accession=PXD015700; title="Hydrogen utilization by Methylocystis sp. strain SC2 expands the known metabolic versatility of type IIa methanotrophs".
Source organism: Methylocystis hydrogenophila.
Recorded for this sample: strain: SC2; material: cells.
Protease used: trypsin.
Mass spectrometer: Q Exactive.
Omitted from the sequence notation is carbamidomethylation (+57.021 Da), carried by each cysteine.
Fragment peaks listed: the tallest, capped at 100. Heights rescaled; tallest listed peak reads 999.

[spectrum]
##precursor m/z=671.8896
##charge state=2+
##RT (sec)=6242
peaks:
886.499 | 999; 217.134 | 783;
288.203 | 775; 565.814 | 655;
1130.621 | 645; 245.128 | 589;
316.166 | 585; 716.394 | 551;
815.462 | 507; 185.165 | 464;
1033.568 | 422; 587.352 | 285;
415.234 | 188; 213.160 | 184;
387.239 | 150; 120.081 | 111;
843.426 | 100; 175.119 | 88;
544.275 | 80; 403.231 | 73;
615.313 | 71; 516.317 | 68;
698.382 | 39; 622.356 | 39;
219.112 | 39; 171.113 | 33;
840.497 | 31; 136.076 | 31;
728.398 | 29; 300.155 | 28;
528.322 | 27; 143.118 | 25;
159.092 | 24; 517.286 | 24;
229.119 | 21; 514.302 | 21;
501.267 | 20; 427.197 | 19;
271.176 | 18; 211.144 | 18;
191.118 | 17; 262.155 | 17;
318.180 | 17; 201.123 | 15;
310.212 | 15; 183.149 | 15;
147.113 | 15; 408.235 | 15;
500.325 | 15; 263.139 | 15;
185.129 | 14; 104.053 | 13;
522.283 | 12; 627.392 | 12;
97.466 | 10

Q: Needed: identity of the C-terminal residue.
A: Arginine [R].

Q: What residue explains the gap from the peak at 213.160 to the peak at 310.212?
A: The residue mass of proline (P) is 97.053, which matches the gap of 97.052.

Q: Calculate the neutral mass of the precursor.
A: 1341.765 Da; that is (m/z − 1.00728) times 2.

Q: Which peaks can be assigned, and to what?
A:
  175.119 y1+
  288.203 y2+
  403.231 y3+
  516.317 y4+
  587.352 y5+
  716.394 y6+
  815.462 y7+
  408.235 y7++
  886.499 y8+
  1033.568 y9+
  517.286 y9++
  1130.621 y10+
  565.814 y10++
  622.356 y11++
  213.160 b2+
  310.212 b3+
  528.322 b5+
  627.392 b6+
  271.176 y2-NH3+
  698.382 y6-H2O+
  185.165 a2+
  500.325 a5+
  143.118 internal AV-CO
  171.113 internal AV
  183.149 internal LP-CO
  185.129 internal AL
  191.118 internal FA-CO
  201.123 internal VE-CO
  211.144 internal LP
  217.134 internal PF-CO
  219.112 internal FA
  229.119 internal VE
  245.128 internal PF
  300.155 internal AVE
  316.166 internal PFA
  318.180 internal FAV
  415.234 internal PFAV
  544.275 internal PFAVE
  615.313 internal PFAVEA
  120.081 immonium F

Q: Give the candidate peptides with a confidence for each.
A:
* VLPFAVEALDLR	almost certain

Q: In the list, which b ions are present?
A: b2, b3, b5 and b6.